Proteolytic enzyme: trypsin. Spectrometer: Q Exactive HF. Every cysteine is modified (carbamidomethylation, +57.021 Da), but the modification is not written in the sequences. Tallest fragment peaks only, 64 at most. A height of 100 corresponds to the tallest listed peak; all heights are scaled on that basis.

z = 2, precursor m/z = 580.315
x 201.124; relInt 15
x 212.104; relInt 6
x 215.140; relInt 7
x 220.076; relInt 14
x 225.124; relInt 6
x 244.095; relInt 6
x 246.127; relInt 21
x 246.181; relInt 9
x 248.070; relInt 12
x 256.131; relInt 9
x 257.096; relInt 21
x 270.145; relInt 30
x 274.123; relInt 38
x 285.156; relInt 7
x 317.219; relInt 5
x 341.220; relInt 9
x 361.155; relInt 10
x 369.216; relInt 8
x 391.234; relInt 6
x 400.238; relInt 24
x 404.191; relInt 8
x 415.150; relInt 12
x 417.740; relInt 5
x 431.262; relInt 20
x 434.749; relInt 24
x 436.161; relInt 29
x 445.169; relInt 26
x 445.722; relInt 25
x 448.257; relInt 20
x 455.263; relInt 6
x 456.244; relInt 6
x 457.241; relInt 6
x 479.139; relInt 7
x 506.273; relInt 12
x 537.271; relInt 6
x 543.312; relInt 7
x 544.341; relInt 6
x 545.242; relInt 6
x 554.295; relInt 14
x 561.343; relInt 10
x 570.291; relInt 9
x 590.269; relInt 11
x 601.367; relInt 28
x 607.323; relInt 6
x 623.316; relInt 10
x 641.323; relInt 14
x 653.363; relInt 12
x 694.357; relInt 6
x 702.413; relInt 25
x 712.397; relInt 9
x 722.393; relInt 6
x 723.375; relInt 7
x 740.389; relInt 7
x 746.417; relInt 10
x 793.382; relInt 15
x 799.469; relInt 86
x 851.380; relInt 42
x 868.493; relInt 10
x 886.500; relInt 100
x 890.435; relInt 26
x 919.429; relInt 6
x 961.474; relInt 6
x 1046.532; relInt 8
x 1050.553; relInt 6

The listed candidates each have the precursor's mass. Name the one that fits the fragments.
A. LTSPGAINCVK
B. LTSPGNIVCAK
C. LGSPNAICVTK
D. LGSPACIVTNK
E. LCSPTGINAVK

E
Matched b and y ions per candidate: 4 for A, 4 for B, 2 for C, 1 for D and 12 for E.

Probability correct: 99%
Annotated peaks: 220.076 internal CS-CO | 246.127 a2 | 246.181 y2 | 248.070 internal CS | 256.131 internal PTG | 274.123 b2 | 285.156 internal GIN | 317.219 y3 | 361.155 b3 | 369.216 internal PTGI | 391.234 y8-H2O++ | 400.238 y8++ | 431.262 y4 | 434.749 y9-H2O++ | 544.341 y5 | 554.295 internal PTGINA | 601.367 y6 | 702.413 y7 | 799.469 y8 | 868.493 y9-H2O | 886.500 y9 | 1046.532 y10